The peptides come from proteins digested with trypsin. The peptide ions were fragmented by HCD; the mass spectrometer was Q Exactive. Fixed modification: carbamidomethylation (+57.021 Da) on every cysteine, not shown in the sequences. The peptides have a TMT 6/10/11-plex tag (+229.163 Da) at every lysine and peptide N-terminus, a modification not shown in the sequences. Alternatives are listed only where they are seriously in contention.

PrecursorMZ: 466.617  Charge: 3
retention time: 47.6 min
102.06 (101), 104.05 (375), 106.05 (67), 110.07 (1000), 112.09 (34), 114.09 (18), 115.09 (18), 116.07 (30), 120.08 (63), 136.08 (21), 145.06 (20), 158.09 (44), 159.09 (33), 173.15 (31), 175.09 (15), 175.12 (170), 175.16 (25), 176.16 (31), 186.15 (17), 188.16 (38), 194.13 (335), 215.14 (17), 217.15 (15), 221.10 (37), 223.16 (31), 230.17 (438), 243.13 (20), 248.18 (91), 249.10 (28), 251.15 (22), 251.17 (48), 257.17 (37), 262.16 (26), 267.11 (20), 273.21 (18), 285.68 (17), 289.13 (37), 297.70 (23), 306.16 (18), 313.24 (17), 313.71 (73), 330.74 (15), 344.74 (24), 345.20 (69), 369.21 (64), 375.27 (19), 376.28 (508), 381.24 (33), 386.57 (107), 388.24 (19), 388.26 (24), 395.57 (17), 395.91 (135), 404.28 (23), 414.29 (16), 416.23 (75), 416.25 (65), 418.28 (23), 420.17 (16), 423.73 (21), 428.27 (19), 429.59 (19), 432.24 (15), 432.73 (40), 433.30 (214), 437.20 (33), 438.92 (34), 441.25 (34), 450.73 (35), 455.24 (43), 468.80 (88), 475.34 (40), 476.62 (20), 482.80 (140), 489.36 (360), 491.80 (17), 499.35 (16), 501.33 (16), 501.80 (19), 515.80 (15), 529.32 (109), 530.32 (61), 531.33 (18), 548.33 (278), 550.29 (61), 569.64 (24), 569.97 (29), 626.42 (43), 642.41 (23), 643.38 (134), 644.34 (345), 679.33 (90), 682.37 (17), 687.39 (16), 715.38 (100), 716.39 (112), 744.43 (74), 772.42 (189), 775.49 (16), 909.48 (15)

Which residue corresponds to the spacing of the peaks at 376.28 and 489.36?
The gap is 113.08, which matches leucine or isoleucine (L/I), residue mass 113.08.

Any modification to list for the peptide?
No modifications to list.

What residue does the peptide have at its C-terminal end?
Lysine, K.

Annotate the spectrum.
immonium E 102.06, immonium H 110.07, immonium W 159.09, intact tag 230.17, y3²⁺ 313.71, y1 376.28, a1 388.26, b1 416.25, b5²⁺ 455.24, y6-H2O²⁺ 482.80, y2 489.36, y6²⁺ 491.80, y3 626.42, b3 643.38, a4 744.43, b4 772.42, b5 909.48

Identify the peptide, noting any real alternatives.
1) WINEHLK (highly likely)